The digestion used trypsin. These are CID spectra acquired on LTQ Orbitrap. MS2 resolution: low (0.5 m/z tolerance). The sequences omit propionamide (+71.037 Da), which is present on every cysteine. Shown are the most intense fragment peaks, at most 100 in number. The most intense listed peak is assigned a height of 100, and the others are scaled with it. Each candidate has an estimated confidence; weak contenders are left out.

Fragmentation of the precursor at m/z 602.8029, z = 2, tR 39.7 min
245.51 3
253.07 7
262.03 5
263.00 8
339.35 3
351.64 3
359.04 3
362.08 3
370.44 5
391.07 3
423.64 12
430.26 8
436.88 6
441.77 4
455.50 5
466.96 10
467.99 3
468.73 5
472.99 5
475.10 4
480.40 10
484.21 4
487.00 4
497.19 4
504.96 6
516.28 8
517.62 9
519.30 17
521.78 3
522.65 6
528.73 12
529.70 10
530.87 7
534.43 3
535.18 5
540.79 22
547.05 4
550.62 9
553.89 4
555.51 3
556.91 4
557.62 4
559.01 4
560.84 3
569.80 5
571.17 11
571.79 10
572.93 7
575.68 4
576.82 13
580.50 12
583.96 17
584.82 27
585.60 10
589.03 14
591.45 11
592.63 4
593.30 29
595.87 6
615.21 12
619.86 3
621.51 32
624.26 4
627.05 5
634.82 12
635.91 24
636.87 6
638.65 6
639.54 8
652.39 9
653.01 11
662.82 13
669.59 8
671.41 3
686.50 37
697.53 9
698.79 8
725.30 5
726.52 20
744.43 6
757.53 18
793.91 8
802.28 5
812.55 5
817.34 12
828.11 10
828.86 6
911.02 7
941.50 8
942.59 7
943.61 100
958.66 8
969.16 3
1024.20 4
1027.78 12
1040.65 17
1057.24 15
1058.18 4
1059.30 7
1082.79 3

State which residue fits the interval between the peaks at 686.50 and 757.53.
The two peaks differ by 71.03; this matches alanine (A), residue mass 71.04.

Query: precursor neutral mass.
1203.591 Da; that is (m/z − 1.00728) times 2.

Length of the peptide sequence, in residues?
The peptide has 12 residues.

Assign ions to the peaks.
b4-H2O+ = 430.26, y5+ = 516.28, b5+ = 519.30, b7-H2O+ = 671.41, y7+ = 686.50, y8+ = 757.53, y10+ = 943.61

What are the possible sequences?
{"SCDAAAVNAALK": "firm"}

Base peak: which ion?
The ion observed at m/z 943.61 is y10+. It represents the last 10 residues (DAAAVNAALK), charge 1+.

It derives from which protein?
Glyceraldehyde-3-phosphate dehydrogenase (gap_2, A0ABQ0EBS4), residues 250 to 261.

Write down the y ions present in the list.
y5, y7, y8 and y10.